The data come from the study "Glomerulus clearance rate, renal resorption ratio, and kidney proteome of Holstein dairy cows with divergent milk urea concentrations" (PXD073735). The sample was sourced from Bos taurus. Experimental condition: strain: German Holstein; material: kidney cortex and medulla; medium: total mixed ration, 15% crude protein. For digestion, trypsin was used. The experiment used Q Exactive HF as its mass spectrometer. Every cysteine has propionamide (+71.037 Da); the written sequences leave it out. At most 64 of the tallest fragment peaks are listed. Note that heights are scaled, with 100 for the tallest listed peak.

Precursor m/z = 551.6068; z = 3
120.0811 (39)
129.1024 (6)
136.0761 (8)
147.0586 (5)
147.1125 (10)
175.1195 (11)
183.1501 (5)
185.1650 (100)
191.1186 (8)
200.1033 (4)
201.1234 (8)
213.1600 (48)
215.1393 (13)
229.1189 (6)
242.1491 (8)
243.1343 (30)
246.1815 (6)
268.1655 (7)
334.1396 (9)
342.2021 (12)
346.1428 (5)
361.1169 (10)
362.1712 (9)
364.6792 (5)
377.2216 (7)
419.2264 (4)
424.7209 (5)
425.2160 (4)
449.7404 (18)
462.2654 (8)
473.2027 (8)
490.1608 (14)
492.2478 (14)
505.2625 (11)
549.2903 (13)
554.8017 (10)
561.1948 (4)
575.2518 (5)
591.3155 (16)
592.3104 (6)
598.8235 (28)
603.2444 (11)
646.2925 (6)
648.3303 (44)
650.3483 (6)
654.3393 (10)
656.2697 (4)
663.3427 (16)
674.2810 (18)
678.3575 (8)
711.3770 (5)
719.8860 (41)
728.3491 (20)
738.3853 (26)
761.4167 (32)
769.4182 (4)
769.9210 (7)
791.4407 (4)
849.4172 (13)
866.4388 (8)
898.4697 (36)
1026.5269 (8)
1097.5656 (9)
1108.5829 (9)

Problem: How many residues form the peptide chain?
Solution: 14 residues.

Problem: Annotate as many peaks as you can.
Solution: imm. F (120.0811), y1-H2O (129.1024), a1 (147.0586), y1 (147.1125), y2 (246.1815), internal-VDM (346.1428), b3 (361.1169), internal-FVD (362.1712), y3 (377.2216), y7-H2O++ (424.7209), y7-NH3++ (425.2160), b4 (490.1608), y4 (492.2478), a5 (575.2518), y5 (591.3155), b5 (603.2444), b6-H2O (656.2697), b6 (674.2810), y12++ (711.3770), y6 (738.3853), y7-NH3 (849.4172), y7 (866.4388)

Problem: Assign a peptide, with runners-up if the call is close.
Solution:
1) CGEEIALQFVDMVK 99%
Likely co-fragmented peptide: LVLEVAQHLGESTVR, charge 3, m/z 550.98; its peaks: y1 (175.1195), b2 (213.1600), y4 (462.2654), y6 (648.3303), y7 (761.4167), y8 (898.4697), y9 (1026.5269), y10 (1097.5656)